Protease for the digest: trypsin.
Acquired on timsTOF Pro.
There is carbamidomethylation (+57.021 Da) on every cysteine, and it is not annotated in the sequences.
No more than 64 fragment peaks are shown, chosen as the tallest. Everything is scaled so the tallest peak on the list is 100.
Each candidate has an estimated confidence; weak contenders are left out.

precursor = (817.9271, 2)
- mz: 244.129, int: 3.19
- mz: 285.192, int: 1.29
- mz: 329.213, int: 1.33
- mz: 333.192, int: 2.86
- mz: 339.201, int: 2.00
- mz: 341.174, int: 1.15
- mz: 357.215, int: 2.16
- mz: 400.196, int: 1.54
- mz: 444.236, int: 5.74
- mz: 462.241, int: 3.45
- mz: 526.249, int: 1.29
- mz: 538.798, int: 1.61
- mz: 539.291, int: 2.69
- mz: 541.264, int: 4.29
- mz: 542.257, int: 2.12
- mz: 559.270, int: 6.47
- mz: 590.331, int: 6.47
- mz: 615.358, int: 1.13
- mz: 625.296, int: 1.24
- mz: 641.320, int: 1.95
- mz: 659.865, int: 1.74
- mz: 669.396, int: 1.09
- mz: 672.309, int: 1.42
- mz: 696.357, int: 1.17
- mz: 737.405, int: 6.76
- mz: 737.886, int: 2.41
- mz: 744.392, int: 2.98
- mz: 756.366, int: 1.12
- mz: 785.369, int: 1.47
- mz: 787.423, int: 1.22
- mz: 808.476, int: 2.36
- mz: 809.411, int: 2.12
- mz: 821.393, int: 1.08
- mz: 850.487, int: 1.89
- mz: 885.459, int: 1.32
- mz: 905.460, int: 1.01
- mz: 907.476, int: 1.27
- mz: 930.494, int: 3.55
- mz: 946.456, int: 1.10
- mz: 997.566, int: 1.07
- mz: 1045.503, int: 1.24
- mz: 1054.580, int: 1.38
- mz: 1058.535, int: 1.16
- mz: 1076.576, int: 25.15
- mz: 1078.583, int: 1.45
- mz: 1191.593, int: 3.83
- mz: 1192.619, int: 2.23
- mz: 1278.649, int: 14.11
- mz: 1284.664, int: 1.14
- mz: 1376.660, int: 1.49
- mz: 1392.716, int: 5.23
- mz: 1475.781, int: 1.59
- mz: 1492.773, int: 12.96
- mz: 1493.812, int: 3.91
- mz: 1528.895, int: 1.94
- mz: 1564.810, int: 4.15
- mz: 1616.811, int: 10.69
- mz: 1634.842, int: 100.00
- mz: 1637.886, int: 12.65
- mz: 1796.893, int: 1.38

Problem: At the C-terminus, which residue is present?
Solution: Lysine, K.

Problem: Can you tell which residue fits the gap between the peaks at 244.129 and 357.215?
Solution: Gap of 113.086 observed, consistent with residue mass 113.084 for leucine or isoleucine (L/I).

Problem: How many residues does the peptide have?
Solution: 14 residues in total.

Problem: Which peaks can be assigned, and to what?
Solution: 1634.842 [p], 1076.576 [y8], 1278.649 [y10], 1492.773 [y12], 737.405 [y5], 559.270 [b6], 590.331 [y4], 541.264 [b6-H2O], 1191.593 [y9], 462.241 [y3], 244.129 [b3], 744.392 [internal PELFKE], 333.192 [y2], 737.886 [y12-H2O^2+], 357.215 [b4], 809.411 [p-NH3^2+], 339.201 [b4-H2O], 850.487 [y6], 538.798 [y8^2+], 785.369 [b8], 1045.503 [b10], 696.357 [y11^2+], 1284.664 [b12-H2O]

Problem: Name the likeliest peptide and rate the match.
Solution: AATLSDPELFKEWK, firm

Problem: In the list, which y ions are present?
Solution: y2, y3, y4, y5, y6, y8, y9, y10, y11 and y12.

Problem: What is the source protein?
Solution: Aspartate aminotransferase, cytoplasmic (Got1, P05201), residues 308 to 321.